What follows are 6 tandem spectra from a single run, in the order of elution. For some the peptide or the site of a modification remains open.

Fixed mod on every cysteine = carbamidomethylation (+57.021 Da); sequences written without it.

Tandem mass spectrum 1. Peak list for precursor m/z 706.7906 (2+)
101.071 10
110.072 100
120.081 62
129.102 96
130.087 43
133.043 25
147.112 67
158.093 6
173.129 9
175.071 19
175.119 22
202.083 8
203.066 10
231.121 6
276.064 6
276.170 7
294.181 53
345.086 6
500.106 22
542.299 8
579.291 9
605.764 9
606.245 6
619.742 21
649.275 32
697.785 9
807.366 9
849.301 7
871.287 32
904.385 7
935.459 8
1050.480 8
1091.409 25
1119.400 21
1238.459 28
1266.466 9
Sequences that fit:
  DSCDKQDTFFK with a sodium ion in place of a proton (+21.982 Da) (unlocalised) (prob. 0.90)
Protein's organism: Dreissena polymorpha
Fragment matches:
mz,ion
101.071,Q immonium
120.081,F immonium
129.102,y1-H2O
130.087,y1-NH3
133.043,C(cam) immonium
147.112,y1
175.071,a2
203.066,b2
276.064,internal-CD
276.170,y2-H2O
294.181,y2
345.086,b3-H2O
542.299,y4
605.764,y9 2+
649.275,y10 2+
697.785,p-H2O 2+
807.366,y6
871.287,b7
935.459,y7
1050.480,y8
1091.409,a9
1119.400,b9
1266.466,b10

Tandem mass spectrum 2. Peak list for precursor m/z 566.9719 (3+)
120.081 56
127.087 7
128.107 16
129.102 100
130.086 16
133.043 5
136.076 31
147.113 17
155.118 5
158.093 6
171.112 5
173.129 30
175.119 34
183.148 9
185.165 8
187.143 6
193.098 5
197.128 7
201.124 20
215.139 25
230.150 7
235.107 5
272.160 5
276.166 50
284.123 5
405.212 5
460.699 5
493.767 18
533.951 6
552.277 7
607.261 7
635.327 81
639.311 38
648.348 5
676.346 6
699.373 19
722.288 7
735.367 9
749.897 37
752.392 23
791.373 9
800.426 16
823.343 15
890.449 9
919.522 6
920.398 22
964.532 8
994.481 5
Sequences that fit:
  VTTKPADIVISFETR with a sodium ion in place of a proton (+21.982 Da) (unlocalised) (prob. 0.90)
Protein's organism: Dreissena polymorpha
Fragment matches:
mz,ion
120.081,F immonium
158.093,y1-NH3
173.129,a2
175.119,y1
201.124,b2
230.150,internal-TK
235.107,internal-SF
276.166,y2
405.212,y3
533.951,y14 3+
552.277,y4
635.327,y11 2+
639.311,y5
699.373,y12 2+
735.367,b7
749.897,y13 2+
752.392,y6
800.426,y14 2+

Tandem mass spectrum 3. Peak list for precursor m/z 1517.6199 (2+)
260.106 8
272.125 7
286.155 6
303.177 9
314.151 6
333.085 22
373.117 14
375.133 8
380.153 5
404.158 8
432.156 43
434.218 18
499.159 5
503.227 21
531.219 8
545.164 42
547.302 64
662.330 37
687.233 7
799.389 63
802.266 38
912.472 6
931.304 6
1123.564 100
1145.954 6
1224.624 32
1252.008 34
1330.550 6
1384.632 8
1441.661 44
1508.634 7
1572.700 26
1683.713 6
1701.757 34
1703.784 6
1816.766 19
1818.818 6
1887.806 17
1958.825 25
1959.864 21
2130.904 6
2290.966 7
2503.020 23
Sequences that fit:
  VCDGVPDCGDAADEMGCTPNIHDLMQR via the M+1 peak (prob. 0.99)
Mods: only the fixed ones
Elemental formula: C119H189N37O46S5
Fragment matches:
mz,ion
260.106,b2
272.125,internal-DGV
286.155,y2-NH3
303.177,y2
333.085,internal-CDG
373.117,internal-PDC
375.133,b3
404.158,a4
432.156,b4
434.218,y3
503.227,a5
531.219,b5
545.164,internal-PDCGD
547.302,y4
662.330,y5
799.389,y6
912.472,y7
1123.564,y9
1145.954,y20 2+
1224.624,y10
1252.008,y22 2+
1384.632,y11
1441.661,y12
1572.700,y13
1683.713,y14-H2O
1701.757,y14
1816.766,y15
1887.806,y16
1958.825,y17
2130.904,y19
2290.966,y20
2503.020,y22

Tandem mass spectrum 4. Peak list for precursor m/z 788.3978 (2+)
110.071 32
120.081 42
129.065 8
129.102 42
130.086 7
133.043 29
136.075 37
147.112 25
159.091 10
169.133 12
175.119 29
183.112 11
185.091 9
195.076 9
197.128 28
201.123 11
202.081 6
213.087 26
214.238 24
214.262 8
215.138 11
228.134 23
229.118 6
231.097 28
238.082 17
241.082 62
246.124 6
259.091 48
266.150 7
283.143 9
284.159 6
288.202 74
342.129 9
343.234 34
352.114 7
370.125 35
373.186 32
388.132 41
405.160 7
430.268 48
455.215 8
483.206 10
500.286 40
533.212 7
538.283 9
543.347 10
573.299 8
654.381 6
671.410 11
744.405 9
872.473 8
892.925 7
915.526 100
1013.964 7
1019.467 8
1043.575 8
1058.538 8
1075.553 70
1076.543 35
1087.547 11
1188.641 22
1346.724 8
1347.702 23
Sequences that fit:
  KTLSEDDSISPDIR (prob. 0.40)
  LN[+0.9840]LM[+15.9949]SQQMIPDLR (prob. 0.20)
Fragment matches (top candidate):
mz,ion
175.119,y1
288.202,y2
343.234,b3
430.268,b4
500.286,y4

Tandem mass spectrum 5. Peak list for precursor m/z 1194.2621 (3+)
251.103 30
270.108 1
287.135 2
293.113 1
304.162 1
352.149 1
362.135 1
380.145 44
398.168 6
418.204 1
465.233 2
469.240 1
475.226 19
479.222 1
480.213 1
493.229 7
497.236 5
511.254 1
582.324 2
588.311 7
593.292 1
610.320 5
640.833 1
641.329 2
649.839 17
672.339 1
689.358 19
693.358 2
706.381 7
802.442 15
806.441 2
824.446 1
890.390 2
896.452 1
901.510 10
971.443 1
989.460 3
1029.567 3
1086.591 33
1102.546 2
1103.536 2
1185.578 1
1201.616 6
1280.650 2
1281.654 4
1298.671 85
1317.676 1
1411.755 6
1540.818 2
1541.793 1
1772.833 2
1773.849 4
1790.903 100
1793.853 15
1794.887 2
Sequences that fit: not identified

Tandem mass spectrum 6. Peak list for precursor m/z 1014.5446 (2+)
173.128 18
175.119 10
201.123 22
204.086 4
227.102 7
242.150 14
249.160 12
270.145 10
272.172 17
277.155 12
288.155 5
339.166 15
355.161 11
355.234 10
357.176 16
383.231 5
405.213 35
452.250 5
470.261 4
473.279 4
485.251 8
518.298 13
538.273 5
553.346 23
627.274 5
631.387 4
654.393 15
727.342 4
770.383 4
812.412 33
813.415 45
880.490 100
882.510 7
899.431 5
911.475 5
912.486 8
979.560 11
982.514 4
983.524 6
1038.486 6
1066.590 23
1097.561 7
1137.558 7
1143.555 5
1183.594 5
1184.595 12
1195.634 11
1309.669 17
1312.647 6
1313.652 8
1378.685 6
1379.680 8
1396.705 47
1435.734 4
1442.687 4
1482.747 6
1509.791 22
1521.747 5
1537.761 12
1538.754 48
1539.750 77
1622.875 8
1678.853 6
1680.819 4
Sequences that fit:
  YLQLLSNESVPETPALPR via the M+1 peak (prob. 0.99)
Mods: none
Elemental formula: C91H147N23O29
Protein's organism: Dreissena polymorpha
Fragment matches:
mz,ion
173.128,internal-LS-CO
175.119,y1
201.123,internal-LS
227.102,internal-PE
242.150,internal-LQ
249.160,a2
270.145,internal-TPA
272.172,y2
277.155,b2
355.234,internal-LQL
383.231,internal-TPAL
405.213,b3
518.298,b4
553.346,y5
631.387,b5
654.393,y6
880.490,y8
979.560,y9
1066.590,y10
1195.634,y11
1309.669,y12
1378.685,y13-H2O
1379.680,y13-NH3
1396.705,y13
1509.791,y14
1622.875,y15

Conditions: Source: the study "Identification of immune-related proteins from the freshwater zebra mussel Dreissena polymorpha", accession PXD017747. Species: Dreissena polymorpha. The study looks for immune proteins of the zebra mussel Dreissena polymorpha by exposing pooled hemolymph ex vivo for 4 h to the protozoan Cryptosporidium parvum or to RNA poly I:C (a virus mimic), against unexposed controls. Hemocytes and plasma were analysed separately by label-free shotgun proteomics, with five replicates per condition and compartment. The enzyme used for digestion was trypsin. Note that the instrument was Q Exactive HF.